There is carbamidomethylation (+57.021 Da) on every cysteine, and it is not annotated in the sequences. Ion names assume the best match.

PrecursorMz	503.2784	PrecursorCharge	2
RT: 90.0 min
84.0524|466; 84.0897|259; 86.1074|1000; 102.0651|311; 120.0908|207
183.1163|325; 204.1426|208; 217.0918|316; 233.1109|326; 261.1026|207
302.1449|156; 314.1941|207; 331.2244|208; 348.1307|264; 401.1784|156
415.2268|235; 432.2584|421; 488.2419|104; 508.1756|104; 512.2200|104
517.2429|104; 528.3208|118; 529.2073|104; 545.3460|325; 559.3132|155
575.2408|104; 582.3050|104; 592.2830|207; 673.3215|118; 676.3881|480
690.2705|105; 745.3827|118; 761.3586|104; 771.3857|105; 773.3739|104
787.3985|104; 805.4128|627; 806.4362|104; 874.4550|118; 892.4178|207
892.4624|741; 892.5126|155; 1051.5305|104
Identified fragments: 432.2584: y4; 545.3460: y5 +L; 676.3881: y6 +M; 892.4624: y8 +SE; 415.2268: y4-NH3; 528.3208: y5-NH3; 874.4550: y8-H2O; 183.1163: b2-H2O
Peptide candidates:
#1 ISEMLTGVR - 99%
Modifications: none; Monoisotopic mass: 1004.5325 Da; Backbone bonds with an ion: 4 of 8; Order taken from the database: S2-E3, T6-R9

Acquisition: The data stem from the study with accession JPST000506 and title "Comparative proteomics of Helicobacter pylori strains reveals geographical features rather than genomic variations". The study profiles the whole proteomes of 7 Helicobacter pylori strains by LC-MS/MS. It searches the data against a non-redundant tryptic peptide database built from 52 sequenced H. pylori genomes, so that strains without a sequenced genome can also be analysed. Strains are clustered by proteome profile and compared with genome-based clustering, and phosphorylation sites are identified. The protein sample was treated with trypsin for digestion.